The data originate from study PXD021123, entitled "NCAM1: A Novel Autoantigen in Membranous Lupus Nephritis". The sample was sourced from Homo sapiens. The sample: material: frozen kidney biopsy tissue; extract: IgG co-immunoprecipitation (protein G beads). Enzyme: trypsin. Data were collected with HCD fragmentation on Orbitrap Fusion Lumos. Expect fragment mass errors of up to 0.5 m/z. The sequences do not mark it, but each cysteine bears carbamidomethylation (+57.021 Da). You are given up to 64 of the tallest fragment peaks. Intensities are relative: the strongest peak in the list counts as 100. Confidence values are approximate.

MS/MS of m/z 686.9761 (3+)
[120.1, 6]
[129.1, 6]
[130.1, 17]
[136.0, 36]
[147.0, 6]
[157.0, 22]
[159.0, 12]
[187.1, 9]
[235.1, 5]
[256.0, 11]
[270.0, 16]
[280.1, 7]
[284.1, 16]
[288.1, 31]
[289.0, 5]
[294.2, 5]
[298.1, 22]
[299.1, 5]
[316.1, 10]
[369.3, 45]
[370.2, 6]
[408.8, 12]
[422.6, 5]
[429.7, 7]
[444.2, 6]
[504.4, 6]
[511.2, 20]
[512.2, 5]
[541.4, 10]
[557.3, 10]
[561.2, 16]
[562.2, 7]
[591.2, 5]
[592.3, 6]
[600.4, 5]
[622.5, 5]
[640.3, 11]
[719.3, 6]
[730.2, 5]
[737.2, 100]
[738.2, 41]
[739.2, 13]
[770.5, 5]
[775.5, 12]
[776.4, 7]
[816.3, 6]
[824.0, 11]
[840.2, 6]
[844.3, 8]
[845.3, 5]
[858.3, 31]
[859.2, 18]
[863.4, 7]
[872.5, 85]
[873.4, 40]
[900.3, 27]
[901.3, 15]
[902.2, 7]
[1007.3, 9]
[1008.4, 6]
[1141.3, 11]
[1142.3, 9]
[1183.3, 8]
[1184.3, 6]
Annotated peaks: Imm-F 120.1 | y1-H2O 129.1 | y1-NH3 130.1 | Imm-Y 136.0 | y1 147.0 | Imm-W 159.0 | y4++ or b4++ 256.0 | a2 288.1 | y2 294.2 | b2-H2O 298.1 | b2 316.1 | y6++ 369.3 | y4 511.2 | y4 iso1 512.2 | y9++ 592.3 | y5 640.3 | y6-H2O 719.3 | b6-H2O 730.2 | y6 737.2 | y6 iso1 738.2 | y12++ 775.5 | y13++ 824.0 | b7-H2O 858.3 | b7-H2O iso1 859.2 | y14-H2O++ 863.4 | y14++ 872.5 | y7 900.3 | y7 iso1 901.3 | y9 1183.3 | y9 iso1 1184.3
Best hit: EWPPHTQPWYPEGCFK (0.99)
PTMs: only the fixed ones | Formula: C98H127N23O25S | Precursor mass error: -1.4 ppm | Share of listed intensity explained: 66% | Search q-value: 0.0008 | Protein match: Tubulointerstitial nephritis antigen (TINAG, Q9UJW2) | Position in protein: 107-122